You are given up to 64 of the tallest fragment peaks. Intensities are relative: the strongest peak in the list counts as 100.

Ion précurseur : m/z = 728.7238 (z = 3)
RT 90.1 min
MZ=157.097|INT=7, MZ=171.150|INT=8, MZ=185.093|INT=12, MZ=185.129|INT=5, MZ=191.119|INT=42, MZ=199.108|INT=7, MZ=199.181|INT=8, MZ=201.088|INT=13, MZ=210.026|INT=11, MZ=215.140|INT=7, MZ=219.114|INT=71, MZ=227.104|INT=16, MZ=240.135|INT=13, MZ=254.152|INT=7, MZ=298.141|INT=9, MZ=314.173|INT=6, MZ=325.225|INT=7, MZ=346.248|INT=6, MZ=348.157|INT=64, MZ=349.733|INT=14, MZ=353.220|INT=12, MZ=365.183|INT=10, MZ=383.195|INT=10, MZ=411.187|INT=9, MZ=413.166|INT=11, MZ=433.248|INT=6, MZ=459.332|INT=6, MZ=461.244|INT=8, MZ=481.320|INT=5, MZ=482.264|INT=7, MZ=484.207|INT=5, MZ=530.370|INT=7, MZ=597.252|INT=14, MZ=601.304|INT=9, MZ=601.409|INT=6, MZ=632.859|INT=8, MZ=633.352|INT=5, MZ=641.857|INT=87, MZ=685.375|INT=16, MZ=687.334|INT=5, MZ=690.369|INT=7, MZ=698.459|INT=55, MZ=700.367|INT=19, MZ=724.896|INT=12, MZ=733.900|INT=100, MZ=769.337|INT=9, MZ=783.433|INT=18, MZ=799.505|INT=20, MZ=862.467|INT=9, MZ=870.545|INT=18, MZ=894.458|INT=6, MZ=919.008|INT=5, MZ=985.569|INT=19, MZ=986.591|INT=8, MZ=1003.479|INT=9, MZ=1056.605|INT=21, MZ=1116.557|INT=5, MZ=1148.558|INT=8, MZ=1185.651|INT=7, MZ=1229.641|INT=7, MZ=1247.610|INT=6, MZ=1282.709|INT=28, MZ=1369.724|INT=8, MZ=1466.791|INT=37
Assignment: FAELGTVPSPEADATPAALKAK (99%)
Modified residues: none; Theoretical neutral mass: 2183.1474 Da; Neutral mass: 2183.150 Da
Assignments: 346.248 y3, 459.332 y4, 530.370 y5, 601.409 y6, 698.459 y7, 349.733 y7^2+, 799.505 y8, 870.545 y9, 985.569 y10, 1056.605 y11, 1185.651 y12, 1282.709 y13, 641.857 y13^2+, 1369.724 y14, 685.375 y14^2+, 1466.791 y15, 733.900 y15^2+, 783.433 y16^2+, 862.467 y18^2+, 919.008 y19^2+, 219.114 b2, 348.157 b3, 461.244 b4, 632.859 y13-H2O^2+, 633.352 y13-NH3^2+, 724.896 y15-H2O^2+, 601.304 b6-H2O, 700.367 b7-H2O, 191.119 a2, 433.248 a4, 157.097 int(PS-CO), 185.093 int(PS), 185.129 int(AL), 199.108 int(TP), 201.088 int(AE), 227.104 int(PE), 240.135 int(PAA), 298.141 int(PEA), 314.173 int(AEL), 353.220 int(PAAL), 411.187 int(PSPE), 413.166 int(PEAD), 484.207 int(PEADA), 597.252 int(PSPEAD)

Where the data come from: Protease for the digest: trypsin. Measurements were performed with Q Exactive as the instrument.